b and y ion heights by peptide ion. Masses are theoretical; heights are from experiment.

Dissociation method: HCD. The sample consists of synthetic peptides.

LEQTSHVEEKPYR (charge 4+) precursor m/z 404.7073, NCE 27
175.119 16 = y1
218.121 22 = y3^2
243.134 28 = b2
282.169 4 = y4^2
338.182 11 = y2
346.690 17 = y5^2
348.669 3 = b6^2
353.186 10 = y8^3
371.193 4 = b3
382.196 5 = y9^3
411.211 11 = y6^2
415.879 19 = y10^3
435.235 100 = y3
458.565 11 = y11^3
460.745 19 = y7^2
501.579 12 = y12^3
529.275 34 = y8^2
563.330 12 = y4
572.791 40 = y9^2
623.315 67 = y10^2
687.344 4 = y11^2
692.373 13 = y5
821.415 16 = y6
920.484 10 = y7

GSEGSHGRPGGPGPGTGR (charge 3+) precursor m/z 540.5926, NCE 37
145.061 11 = b2
175.119 9 = y1
244.135 9 = y5^2
321.172 8 = y7^2
426.720 7 = y10^2
487.262 21 = y5
533.281 70 = y12^2
544.284 9 = y6
601.810 55 = y13^2
641.337 8 = y7
645.327 25 = y14^2
673.837 100 = y15^2
738.359 23 = y16^2
852.432 23 = y10

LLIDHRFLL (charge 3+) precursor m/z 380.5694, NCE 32
132.102 14 = y1
227.175 15 = b2
343.211 26 = y5^2
400.724 23 = y6^2
448.261 7 = b7^2
457.266 15 = y7^2
513.808 8 = y8^2
548.355 22 = y4
685.414 100 = y5
800.441 74 = y6
913.525 10 = y7

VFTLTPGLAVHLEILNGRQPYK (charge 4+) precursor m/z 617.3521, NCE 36
147.113 47 = y1
247.144 87 = b2
310.176 7 = y2
348.192 24 = b3
407.229 41 = y3
489.940 12 = y12^3
544.814 10 = y9^2
609.336 7 = y10^2
635.695 47 = y17^3
665.878 23 = y11^2
669.378 11 = y18^3
734.407 64 = y12^2
748.410 43 = y6
783.941 42 = y13^2
819.460 55 = y14^2
862.453 65 = y7
876.002 18 = y15^2
904.513 57 = y16^2
953.039 100 = y17^2
975.537 64 = y8
1003.563 10 = y18^2
1088.621 43 = y9
1217.664 63 = y10
1330.748 48 = y11

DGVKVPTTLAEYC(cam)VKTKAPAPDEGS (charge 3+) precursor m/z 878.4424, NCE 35
106.050 5 = y1
163.071 3 = y2
173.056 6 = b2
272.124 29 = b3
292.114 5 = y3
400.219 26 = b4
407.141 4 = y4
491.782 8 = b10^2
499.287 99 = b5
504.194 100 = y5
550.783 2 = y11^2
556.303 3 = b11^2
575.231 8 = y6
596.340 2 = b6
672.284 40 = y7
680.332 2 = y13^2
697.388 3 = b7
743.321 16 = y8
761.864 4 = y14^2
798.436 12 = b8
861.904 3 = y16^2
871.416 8 = y9
911.520 5 = b9
918.446 2 = y17^2
968.970 3 = y18^2
972.463 12 = y10
981.522 3 = b18^2
982.557 4 = b10
1065.567 2 = b20^2
1068.020 24 = y20^2
1100.558 10 = y11
1111.599 5 = b11
1117.554 3 = y21^2
1181.602 3 = y22^2
1199.627 6 = y12
1264.639 2 = b24^2
1359.657 3 = y13

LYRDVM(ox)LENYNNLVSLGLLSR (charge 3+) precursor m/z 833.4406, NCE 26
175.119 4 = y1
262.151 9 = y2
277.155 1 = b2
375.235 10 = y3
397.697 3 = b6^2
422.766 1 = y8^2
433.256 2 = b3
454.239 2 = b7^2
479.308 1 = y9^2
488.319 6 = y4
518.760 3 = b8^2
545.341 43 = y5
548.283 2 = b4
575.782 6 = b9^2
647.351 5 = b5
657.313 12 = b10^2
658.425 19 = y6
674.883 1 = y12^2
714.335 7 = b11^2
745.457 100 = y7
771.356 28 = b12^2
794.387 13 = b6
827.898 35 = b13^2
844.525 83 = y8
877.433 2 = b14^2
907.471 10 = b7
920.949 1 = b15^2
957.609 16 = y9
1006.001 1 = b17^2
1036.513 15 = b8
1071.652 13 = y10
1150.556 12 = b9
1185.695 11 = y11
1313.620 6 = b10
1348.758 2 = y12
1427.662 3 = b11
1462.801 2 = y13
1541.705 3 = b12
1654.789 1 = b13
1753.858 1 = b14

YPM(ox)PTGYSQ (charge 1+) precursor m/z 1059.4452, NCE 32
147.076 6 = y1
234.108 16 = y2
261.123 11 = b2
397.172 4 = y3
408.159 12 = b3
454.193 5 = y4
555.241 5 = y5
606.259 6 = b5
652.294 100 = y6
663.281 11 = b6
799.329 4 = y7
826.344 8 = b7
896.382 11 = y8
913.376 3 = b8

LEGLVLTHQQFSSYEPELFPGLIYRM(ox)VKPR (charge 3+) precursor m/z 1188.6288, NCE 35
175.119 22 = y1
243.134 29 = b2
272.172 20 = y2
300.155 100 = b3
413.239 50 = b4
512.308 37 = b5
673.392 15 = y11^2
746.927 13 = y12^2
803.469 12 = y13^2
863.499 22 = b8
916.516 49 = y15^2
991.557 23 = b9
1119.616 15 = b10
1149.601 23 = y19^2
1223.135 18 = y20^2
1287.165 26 = y21^2
1351.194 16 = y22^2
1419.723 13 = y23^2

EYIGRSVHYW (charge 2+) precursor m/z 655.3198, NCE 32
205.097 41 = y1
293.113 17 = b2
368.160 43 = y2
471.743 84 = b8^2
505.219 13 = y3
509.267 6 = y8^2
553.275 17 = b9^2
619.320 6 = b5
706.352 7 = b6
805.420 74 = b7
904.442 25 = y7
942.479 100 = b8
1017.526 28 = y8
1105.542 7 = b9

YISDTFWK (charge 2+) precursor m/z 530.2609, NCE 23
147.113 2 = y1
277.155 30 = b2
333.192 2 = y2
364.187 2 = b3
392.187 1 = y6^2
448.729 1 = y7^2
479.214 1 = b4
480.261 1 = y3
580.261 1 = b5
581.308 3 = y4
696.335 3 = y5
727.330 1 = b6
783.367 100 = y6
896.451 7 = y7
913.409 1 = b7

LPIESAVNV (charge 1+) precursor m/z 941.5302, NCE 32
118.086 1 = y1
211.144 100 = b2
232.129 22 = y2
324.228 33 = b3
331.198 9 = y3
402.235 1 = y4
453.271 91 = b4
489.267 3 = y5
540.303 49 = b5
611.340 93 = b6
618.309 4 = y6
710.408 44 = b7
824.451 17 = b8
828.446 7 = y8